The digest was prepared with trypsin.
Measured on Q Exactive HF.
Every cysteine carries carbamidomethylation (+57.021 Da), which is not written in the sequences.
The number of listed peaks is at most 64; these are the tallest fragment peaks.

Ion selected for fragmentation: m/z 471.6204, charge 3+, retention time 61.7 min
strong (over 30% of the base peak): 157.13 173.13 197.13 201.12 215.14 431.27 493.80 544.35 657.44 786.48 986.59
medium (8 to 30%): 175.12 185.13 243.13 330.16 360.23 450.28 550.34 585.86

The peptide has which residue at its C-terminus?
Arginine, symbol R.

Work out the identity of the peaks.
y1 at 175.12, y3 at 360.23, y4 at 431.27, y5 at 544.35, y6 at 657.44, y7 at 786.48, y8++ at 450.28, y9 at 986.59, y9++ at 493.80, y10++ at 550.34, y11++ at 585.86, b2 at 243.13, a2 at 215.14, internal IA-CO at 157.13, internal LS-CO at 173.13, internal IA at 185.13, internal LS at 201.12, internal SLE at 330.16

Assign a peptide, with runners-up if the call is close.
EIALSLELLAGKR
P(correct): 99%
Could also be: none close

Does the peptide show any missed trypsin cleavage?
Missed cleavages: 1; C-terminal to K12.

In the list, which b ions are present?
b2.

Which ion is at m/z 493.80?
The ion at m/z 493.80 is y9++, corresponding to the last 9 residues (SLELLAGKR), charge 2+.

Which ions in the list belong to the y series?
y1, y3, y4, y5, y6, y7, y8, y9, y10 and y11.